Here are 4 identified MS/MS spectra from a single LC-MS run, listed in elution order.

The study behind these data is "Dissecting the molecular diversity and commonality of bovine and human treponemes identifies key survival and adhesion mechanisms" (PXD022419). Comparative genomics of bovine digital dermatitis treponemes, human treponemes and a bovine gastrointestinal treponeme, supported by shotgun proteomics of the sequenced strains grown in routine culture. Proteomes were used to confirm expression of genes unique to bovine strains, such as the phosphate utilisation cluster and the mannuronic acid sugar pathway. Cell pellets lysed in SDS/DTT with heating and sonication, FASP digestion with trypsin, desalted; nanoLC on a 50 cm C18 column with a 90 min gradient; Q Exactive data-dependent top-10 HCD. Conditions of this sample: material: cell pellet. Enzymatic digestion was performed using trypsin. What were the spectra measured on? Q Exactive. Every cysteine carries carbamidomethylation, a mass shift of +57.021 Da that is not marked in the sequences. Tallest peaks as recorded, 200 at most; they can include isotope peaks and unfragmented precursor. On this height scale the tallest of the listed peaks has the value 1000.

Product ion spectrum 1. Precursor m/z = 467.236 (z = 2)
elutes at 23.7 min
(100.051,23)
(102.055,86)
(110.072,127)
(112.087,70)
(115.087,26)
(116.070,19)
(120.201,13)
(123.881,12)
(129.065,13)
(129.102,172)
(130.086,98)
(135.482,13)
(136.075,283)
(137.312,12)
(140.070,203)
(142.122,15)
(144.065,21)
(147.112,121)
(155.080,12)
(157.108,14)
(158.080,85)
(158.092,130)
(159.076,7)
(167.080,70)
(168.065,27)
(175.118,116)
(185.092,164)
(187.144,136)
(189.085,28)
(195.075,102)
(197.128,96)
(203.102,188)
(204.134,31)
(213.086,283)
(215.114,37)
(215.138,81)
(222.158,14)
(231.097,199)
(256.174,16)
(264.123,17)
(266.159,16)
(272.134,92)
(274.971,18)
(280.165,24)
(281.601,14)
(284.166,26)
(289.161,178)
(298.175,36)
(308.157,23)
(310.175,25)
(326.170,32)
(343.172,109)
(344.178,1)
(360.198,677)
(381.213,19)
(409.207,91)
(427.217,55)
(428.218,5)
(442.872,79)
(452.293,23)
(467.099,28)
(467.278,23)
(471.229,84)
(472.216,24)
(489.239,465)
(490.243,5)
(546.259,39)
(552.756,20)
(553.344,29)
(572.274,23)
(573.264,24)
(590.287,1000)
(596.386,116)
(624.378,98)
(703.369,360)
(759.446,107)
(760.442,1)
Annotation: a1 102.055; imm R-NH3 112.087; AG internal 129.065; y1-H2O 157.108; y1-NH3 158.092; y1 175.118; TI-CO internal 187.144; TI-H2O internal 197.128; a2 203.102; b2-H2O 213.086; y2-NH3 215.114; TI internal 215.138; b2 231.097; y3-NH3 272.134; y3 289.161; b3-H2O 326.170; y4-NH3 343.172; ITE internal 344.178; y4 360.198; b4-H2O 427.217; b4-H2O isotope 428.218; y5-H2O 471.229; y5-NH3 472.216; y5 489.239; y5 isotope 490.243; y6-H2O 572.274; y6-NH3 573.264; y6 590.287; y7 703.369
Potential peptides:
- ETITEAGGR 0.99
Calculated mass: 932.4563 Da | Stretches of unproven order: E1-T2
Likely interfering peptide: RVPVTAYK (2+, m/z 467.28): y1 147.112; b2 256.174; y2 310.175; y3 381.213; b4 452.293; b5 553.344; b6 624.378

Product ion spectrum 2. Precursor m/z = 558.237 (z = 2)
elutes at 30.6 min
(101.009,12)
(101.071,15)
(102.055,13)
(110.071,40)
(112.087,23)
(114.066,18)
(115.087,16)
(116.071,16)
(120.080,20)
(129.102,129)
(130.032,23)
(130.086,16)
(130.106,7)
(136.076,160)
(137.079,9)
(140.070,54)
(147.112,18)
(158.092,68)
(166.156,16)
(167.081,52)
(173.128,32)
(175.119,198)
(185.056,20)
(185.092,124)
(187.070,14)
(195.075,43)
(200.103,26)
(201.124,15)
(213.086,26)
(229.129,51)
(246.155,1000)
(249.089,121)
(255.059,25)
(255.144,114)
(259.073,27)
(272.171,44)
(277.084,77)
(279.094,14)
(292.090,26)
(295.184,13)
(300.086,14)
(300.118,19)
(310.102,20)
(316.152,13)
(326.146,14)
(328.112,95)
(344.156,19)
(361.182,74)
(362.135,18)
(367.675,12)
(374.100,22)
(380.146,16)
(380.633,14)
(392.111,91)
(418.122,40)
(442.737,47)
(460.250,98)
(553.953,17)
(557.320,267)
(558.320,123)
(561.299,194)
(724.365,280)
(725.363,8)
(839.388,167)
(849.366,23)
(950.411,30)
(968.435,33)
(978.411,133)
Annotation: imm E 102.055; imm R-NH3 112.087; imm Y 136.076; imm Y isotope 137.079; y1-NH3 158.092; TV-CO internal 173.128; y1 175.119; DA internal 187.070; TV internal 201.124; b2-CH4SO 213.086; y2-NH3 229.129; y2 246.155; a2 249.089; b2-H2O 259.073; b2 277.084; TVD internal 316.152; b3-CH4SO 328.112; y3-NH3 344.156; y3 361.182; DYT-H2O internal 362.135; b3-H2O 374.100; DYT internal 380.146; b3 392.111; y4 460.250; y5 561.299; y6 724.365; y6 isotope 725.363; y7 839.388; y8-H2O 950.411; y8 968.435
Potential peptides:
- M[Oxidation]EDYTVDAR 0.99
Calculated mass: 1114.4601 Da | Stretches of unproven order: none

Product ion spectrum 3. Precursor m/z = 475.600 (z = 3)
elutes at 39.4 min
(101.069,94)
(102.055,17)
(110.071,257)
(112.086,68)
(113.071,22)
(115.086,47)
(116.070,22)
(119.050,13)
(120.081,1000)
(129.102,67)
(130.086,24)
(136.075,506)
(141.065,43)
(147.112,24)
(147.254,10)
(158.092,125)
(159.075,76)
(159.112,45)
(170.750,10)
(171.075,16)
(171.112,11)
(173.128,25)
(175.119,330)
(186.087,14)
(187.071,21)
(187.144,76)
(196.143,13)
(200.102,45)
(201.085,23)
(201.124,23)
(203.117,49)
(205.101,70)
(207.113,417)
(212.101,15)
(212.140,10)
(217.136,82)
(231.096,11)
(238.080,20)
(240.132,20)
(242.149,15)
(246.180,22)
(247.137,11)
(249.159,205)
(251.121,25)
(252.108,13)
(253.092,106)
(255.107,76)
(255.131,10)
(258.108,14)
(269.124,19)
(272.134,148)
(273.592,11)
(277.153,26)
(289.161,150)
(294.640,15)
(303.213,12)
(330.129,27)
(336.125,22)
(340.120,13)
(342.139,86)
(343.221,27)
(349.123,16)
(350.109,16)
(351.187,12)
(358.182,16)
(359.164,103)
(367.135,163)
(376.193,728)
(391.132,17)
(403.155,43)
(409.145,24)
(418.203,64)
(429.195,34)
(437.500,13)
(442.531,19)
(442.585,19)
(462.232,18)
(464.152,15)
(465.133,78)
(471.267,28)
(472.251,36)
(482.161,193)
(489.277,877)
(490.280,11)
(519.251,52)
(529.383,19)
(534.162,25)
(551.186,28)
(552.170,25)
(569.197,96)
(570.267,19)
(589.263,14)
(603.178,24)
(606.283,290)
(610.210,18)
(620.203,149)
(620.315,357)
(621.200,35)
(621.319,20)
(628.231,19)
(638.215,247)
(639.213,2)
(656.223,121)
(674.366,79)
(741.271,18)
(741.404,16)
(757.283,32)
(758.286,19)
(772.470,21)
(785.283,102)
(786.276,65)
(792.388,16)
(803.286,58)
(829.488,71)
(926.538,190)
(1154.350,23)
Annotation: imm Q 101.069; imm E 102.055; imm R-NH3 112.086; y1-NH3 158.092; a2 159.075; y1 175.119; b2 187.071; b3 258.108; y2 303.213; y4 529.383; y6 772.470; y7 829.488; y8 926.538
Potential peptides:
- ADAQLPGNEIIKR 0.90
Calculated mass: 1423.7783 Da | Stretches of unproven order: A1-D2, Q4-L5, N8-E9
Likely interfering peptide: DNHDSSFMLSNR (3+, m/z 474.87): y2 289.161; b3 367.135; y3 376.193; b4 482.161; y4 489.277; b5 569.197; y5 620.315; b6 656.223

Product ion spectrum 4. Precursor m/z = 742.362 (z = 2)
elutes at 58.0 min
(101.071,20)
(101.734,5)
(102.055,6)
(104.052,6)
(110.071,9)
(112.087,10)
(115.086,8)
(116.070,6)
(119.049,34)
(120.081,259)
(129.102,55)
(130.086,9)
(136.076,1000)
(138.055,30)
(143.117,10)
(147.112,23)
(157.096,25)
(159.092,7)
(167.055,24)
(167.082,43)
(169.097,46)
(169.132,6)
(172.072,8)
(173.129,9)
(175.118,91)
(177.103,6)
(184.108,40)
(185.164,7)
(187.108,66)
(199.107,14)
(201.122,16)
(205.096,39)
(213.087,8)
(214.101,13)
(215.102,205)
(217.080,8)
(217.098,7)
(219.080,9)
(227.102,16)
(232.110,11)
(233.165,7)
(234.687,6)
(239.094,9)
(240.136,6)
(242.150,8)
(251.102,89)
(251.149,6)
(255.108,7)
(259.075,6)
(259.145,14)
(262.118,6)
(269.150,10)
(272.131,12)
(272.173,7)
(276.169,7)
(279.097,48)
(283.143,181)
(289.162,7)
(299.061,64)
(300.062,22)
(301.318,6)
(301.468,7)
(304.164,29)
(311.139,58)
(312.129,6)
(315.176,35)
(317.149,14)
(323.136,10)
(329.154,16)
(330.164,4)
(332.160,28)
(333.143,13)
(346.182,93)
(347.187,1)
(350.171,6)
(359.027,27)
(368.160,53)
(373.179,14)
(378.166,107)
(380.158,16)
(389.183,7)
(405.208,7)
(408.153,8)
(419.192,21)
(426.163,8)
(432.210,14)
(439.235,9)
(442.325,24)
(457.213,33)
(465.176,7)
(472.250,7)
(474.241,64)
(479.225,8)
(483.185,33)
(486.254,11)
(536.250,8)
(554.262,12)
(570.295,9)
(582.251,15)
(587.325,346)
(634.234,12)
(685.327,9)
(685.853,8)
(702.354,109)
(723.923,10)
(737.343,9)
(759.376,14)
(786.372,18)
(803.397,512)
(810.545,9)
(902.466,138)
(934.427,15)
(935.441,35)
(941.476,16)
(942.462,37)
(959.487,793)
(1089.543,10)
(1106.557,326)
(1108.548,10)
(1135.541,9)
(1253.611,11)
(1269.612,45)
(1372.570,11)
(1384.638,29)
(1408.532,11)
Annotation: imm Q 101.071; imm R-NH3 112.087; imm F 120.081; GV-CO internal 129.102; imm Y 136.076; GV internal 157.096; GN internal 172.072; VT-CO internal 173.129; y1 175.118; FG-CO internal 177.103; a2 187.108; VT internal 201.122; FG internal 205.096; b2 215.102; TD internal 217.080; LQ internal 242.150; DY-CO internal 251.102; y2-NH3 272.131; DY internal 279.097; YF-CO internal 283.143; y2 289.162; FGV internal 304.164; YF internal 311.139; y3-NH3 329.154; TDL internal 330.164; y3 346.182; y3 isotope 347.187; a3 350.171; YFG internal 368.160; b3 378.166; DYF internal 426.163; y4-NH3 457.213; y4 474.241; DYFG internal 483.185; a5 554.262; y5-NH3 570.295; b5 582.251; y5 587.325; y6-NH3 685.327; y6 702.354; y7-NH3 786.372; y7 803.397; y8 902.466; y9-H2O 941.476; y9-NH3 942.462; y9 959.487; y10 1106.557; y11 1269.612; y12 1384.638
Potential peptides:
- VDYFGVTDLQGNR 0.99
Calculated mass: 1482.7103 Da | Stretches of unproven order: none